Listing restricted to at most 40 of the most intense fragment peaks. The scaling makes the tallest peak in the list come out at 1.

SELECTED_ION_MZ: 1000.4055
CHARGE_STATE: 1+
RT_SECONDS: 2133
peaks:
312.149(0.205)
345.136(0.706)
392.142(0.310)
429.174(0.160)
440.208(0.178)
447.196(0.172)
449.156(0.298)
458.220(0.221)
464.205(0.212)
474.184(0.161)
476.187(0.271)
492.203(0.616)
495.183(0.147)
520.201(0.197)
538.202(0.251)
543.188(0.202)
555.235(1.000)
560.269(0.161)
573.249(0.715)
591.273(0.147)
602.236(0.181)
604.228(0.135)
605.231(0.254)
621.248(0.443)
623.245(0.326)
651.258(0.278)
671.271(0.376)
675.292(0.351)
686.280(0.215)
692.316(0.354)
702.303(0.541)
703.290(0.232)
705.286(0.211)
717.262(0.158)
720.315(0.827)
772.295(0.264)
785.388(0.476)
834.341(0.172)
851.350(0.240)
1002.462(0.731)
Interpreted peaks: [(345.136, "int(TQD)"), (440.208, "b4-H2O"), (458.220, "b4"), (492.203, "int(TQDF)"), (543.188, "y4"), (555.235, "b5-H2O"), (573.249, "b5"), (692.316, "a6"), (702.303, "b6-H2O"), (703.290, "b6-NH3"), (720.315, "b6"), (772.295, "y6"), (834.341, "b7-NH3"), (851.350, "b7")]
Possible sequences:
- EVTQDFMM [confident]
Formula: C42H65N9O15S2
Calculated monoisotopic mass: 999.4042 Da
Mass error: -5.9 ppm
Share of listed intensity explained: 48%
Backbone bonds with an ion: 5 of 7
Source protein: Pro-cathepsin H (CTSH, P09668)
Protein's organism: Homo sapiens
Order taken from the database: E1-V2, T3-Q4

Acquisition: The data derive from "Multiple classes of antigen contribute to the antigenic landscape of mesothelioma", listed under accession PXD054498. The biological source of the sample is Homo sapiens. The peptides under study were measured in the absence of a protease digestion step. The data come from Bruker Daltonics timsTOF series.